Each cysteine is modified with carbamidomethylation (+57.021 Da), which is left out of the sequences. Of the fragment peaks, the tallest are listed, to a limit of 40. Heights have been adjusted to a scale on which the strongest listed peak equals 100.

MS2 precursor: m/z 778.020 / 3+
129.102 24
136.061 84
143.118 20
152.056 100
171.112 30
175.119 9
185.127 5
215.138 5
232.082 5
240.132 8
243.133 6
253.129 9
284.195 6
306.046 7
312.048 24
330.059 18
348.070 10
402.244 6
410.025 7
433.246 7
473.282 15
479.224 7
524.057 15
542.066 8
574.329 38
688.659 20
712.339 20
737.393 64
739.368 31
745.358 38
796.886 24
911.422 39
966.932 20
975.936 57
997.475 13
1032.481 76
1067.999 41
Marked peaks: 175.119 y1, 402.244 y3, 473.282 y4, 574.329 y5, 737.393 y6, 433.246 y7 2+, 171.112 b2, 284.195 b3, 739.368 y12-H3PO4 2+, 796.886 y13-H3PO4 2+, 911.422 y15-H3PO4 2+, 975.936 y16-H3PO4 2+, 1032.481 y17-H3PO4 2+, 1067.999 y18-H3PO4 2+, 143.118 a2, 745.358 precursor-H3PO4 3+, 185.127 internal AL, 215.138 internal LE-CO, 243.133 internal LE
Top hit: VALENDDRS[Phospho]EEEKYTAVQR [firm]
Modifications: phosphorylation on S9 | Calculated mass: 2331.0380 Da | Matched intensity: 57% | Protein: Ataxin-2 (ATXN2, Q99700) | Position in protein: 458-476 | Neutral mass: 2331.038 Da | Order not fixed by the main ion series: V1-A2, E4-E12, V17-Q18

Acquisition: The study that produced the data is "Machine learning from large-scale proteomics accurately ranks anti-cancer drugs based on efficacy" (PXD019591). In terms of species, the sample is from Homo sapiens. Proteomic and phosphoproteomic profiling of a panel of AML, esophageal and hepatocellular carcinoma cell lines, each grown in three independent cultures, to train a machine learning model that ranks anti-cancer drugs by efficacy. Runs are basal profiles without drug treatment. Protease: trypsin. Mass spectrometer: Q Exactive Plus.